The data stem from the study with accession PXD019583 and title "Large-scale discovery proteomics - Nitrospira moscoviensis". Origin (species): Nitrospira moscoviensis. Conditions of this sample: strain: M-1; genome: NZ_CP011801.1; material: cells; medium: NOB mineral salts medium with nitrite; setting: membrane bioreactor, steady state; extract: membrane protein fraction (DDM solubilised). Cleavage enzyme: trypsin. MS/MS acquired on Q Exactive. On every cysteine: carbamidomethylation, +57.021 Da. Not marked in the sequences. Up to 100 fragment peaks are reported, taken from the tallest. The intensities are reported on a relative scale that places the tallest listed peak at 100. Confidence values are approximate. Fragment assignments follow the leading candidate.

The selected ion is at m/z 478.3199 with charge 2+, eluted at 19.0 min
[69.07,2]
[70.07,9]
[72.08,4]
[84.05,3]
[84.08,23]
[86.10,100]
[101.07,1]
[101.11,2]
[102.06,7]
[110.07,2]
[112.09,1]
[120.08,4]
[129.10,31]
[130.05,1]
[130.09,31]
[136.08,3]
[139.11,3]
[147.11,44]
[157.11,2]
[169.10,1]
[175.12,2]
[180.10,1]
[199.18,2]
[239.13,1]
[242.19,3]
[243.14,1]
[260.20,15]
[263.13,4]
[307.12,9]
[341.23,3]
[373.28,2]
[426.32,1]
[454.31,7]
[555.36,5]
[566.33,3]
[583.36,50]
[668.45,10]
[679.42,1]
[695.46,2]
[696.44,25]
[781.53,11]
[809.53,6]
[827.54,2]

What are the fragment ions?
147.11 y1; 260.20 y2; 373.28 y3; 341.23 b3; 454.31 b4; 583.36 b5; 696.44 b6; 809.53 b7; 129.10 y1-18; 130.09 y1-17; 242.19 y2-18; 566.33 b5-17; 679.42 b6-17; 426.32 a4; 555.36 a5; 668.45 a6; 781.53 a7; 243.14 internal-LE; 84.05 imm(E-18); 84.08 imm(K-17); 86.10 imm(L/I); 101.11 imm(K); 102.06 imm(E); 112.09 imm(R-17)

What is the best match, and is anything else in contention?
RAILEILK
ID confidence: firm

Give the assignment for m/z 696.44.
m/z: 696.44 | Ion: b6 | Description: the first 6 residues (RAILEI), charge 1+